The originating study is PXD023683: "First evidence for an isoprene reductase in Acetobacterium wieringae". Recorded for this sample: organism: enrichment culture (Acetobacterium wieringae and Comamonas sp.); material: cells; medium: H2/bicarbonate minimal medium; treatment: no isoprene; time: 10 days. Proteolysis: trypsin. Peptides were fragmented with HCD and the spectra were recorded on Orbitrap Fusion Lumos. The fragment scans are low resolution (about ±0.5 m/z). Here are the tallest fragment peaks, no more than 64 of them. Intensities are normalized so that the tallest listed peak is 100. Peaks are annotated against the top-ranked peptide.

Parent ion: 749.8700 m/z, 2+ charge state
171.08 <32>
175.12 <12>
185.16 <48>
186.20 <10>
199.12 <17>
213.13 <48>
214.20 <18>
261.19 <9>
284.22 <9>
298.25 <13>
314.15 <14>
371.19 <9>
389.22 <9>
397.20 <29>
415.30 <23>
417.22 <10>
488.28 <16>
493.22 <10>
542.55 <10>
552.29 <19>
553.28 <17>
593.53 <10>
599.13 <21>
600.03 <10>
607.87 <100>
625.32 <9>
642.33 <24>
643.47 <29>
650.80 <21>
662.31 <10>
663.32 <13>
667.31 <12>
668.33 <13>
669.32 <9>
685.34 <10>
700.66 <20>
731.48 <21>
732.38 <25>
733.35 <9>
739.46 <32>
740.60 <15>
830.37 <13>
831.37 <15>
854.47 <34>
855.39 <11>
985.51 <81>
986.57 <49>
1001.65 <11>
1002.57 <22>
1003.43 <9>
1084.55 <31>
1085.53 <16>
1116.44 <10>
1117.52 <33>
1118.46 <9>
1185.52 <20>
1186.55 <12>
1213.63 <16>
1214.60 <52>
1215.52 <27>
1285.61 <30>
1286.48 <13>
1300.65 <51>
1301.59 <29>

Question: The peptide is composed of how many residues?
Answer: Length: 13 residues.

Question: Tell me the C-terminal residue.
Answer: R = arginine.

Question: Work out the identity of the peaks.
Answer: 175.12 -> y1 +R, 417.22 -> y3 +IE, 488.28 -> y4 +A, 625.32 -> y5 +H, 739.46 -> y6 +N, 854.47 -> y7 +D, 985.51 -> y8 +M, 1084.55 -> y9 +V, 1185.52 -> y10 +T, 593.53 -> y10^2+, 1300.65 -> y11 +D, 650.80 -> y11^2+, 700.66 -> y12^2+ +V, 199.12 -> b2 +VV, 314.15 -> b3 +D, 415.30 -> b4 +T, 397.20 -> b4-18, 171.08 -> a2, 732.38 -> a7, 740.60 -> y6 13C, 855.39 -> y7 13C, 986.57 -> y8 13C, 1085.53 -> y9 13C, 1186.55 -> y10 13C, 1301.59 -> y11 13C

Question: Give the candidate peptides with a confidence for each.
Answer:
  VVDTVMDNHAIER, probability 99%